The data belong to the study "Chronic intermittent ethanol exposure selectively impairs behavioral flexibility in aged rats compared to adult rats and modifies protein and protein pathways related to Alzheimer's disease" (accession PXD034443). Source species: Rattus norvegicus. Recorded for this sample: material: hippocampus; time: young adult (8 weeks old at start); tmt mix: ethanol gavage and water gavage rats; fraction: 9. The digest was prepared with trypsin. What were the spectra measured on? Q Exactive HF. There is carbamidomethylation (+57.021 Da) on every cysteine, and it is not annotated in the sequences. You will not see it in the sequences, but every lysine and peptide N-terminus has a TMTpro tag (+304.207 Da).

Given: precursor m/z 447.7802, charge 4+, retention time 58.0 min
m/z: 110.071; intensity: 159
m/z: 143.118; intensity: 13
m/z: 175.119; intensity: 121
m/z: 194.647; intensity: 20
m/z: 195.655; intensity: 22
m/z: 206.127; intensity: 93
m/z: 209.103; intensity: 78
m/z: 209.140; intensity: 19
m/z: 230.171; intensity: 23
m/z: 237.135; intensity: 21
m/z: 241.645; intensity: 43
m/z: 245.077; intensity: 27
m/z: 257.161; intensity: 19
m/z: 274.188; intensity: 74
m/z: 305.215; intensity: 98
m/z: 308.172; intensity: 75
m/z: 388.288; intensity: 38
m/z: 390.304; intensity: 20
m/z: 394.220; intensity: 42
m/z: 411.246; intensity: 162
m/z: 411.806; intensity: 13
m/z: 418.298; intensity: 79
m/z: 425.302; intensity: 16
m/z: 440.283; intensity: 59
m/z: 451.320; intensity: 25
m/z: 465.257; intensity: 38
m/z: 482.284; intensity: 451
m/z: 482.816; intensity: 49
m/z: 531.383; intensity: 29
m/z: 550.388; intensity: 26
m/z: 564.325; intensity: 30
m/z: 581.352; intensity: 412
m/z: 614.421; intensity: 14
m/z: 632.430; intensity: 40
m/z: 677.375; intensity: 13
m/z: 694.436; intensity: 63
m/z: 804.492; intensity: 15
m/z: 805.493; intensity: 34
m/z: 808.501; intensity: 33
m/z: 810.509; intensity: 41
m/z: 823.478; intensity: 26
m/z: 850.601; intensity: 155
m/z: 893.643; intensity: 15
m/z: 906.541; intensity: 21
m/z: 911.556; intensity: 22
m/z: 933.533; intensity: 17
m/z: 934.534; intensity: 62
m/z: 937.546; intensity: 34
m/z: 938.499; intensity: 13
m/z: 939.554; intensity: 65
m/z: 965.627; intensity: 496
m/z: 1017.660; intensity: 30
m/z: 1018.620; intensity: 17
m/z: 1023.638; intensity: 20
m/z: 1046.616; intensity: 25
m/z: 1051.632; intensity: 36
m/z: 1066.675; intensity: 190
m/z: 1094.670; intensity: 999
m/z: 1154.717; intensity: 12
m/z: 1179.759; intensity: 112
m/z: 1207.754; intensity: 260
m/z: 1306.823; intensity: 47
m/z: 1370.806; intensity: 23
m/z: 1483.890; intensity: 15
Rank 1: LKDEIVAHVR (confidence 0.99)
PTMs: only the fixed ones; Theoretical neutral mass: 1787.0914 Da; Mass error: +0.1 ppm; Matched intensity: 83%; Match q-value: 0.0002; Source protein: Complex I intermediate-associated protein 30, mitochondrial (Ndufaf1, A6HPG9); Residues: 98-107; Organism: Rattus norvegicus; Precursor neutral mass: 1787.092 Da
Labelled peaks:
110.07 → Imm-H
175.12 → y1
206.13 → y3++
209.10 → internal AH
209.14 → internal HV-CO
237.14 → internal HV
241.65 → y4++
245.08 → internal DE
257.16 → y2-NH3
274.19 → y2
305.22 → cleaved tag
308.17 → internal VAH
390.30 → a1
394.22 → y3-NH3
411.25 → y3
418.30 → b1
465.26 → y4-NH3
482.28 → y4
564.33 → y5-NH3
581.35 → y5
677.38 → internal KDE
694.44 → y6
823.48 → y7
850.60 → b2
938.50 → y8
965.63 → b3
1066.68 → a4
1094.67 → b4
1179.76 → a5
1207.75 → b5
1306.82 → b6
1370.81 → y9